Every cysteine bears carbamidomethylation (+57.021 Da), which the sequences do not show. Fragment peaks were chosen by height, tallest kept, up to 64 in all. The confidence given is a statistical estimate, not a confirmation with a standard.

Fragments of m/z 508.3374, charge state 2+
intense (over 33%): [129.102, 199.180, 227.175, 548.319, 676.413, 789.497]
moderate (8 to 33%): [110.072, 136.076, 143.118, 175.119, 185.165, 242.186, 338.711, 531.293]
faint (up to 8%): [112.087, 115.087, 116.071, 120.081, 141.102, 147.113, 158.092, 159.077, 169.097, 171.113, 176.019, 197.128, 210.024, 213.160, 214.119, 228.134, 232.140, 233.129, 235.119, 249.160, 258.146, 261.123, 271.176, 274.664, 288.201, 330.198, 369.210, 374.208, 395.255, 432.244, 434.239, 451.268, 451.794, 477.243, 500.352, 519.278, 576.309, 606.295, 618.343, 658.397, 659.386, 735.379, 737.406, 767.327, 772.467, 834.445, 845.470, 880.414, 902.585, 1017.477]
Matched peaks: 112.087 (immonium R-NH3), 136.076 (immonium Y), 158.092 (y1-NH3), 175.119 (y1), 199.180 (a2), 227.175 (b2), 233.129 (internal PY-CO), 242.186 (internal IK), 261.123 (internal PY), 271.176 (y2-NH3), 274.664 (y4^2+), 288.201 (y2), 330.198 (y5-NH3^2+), 338.711 (y5^2+), 374.208 (internal PYL), 395.255 (y6^2+), 434.239 (y3-NH3), 451.268 (y3), 451.794 (y7^2+), 531.293 (y4-NH3), 548.319 (y4), 659.386 (y5-NH3), 676.413 (y5), 772.467 (y6-NH3), 789.497 (y6), 902.585 (y7)
Proposed peptide: LIIKPYLR, probability 99%
Modifications: none
Theoretical neutral mass: 1014.6590 Da
Precursor error: +1.2 ppm
Explained intensity: 68%
Cleavages seen: 7 of 7
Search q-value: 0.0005
From protein: DnaJ homolog subfamily C member 11 (DNAJC11, Q9NVH1)
Protein positions: 406-413
Protein's organism: Homo sapiens

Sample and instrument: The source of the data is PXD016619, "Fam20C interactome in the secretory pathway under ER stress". The analysed material came from Homo sapiens. The sample: strain: HepG2; material: cells; genotype: FLAG-tagged Fam20C overexpression; extract: anti-FLAG immunoprecipitation, in-gel digest. Protease used: trypsin. Instrument = Q Exactive; fragmentation = HCD.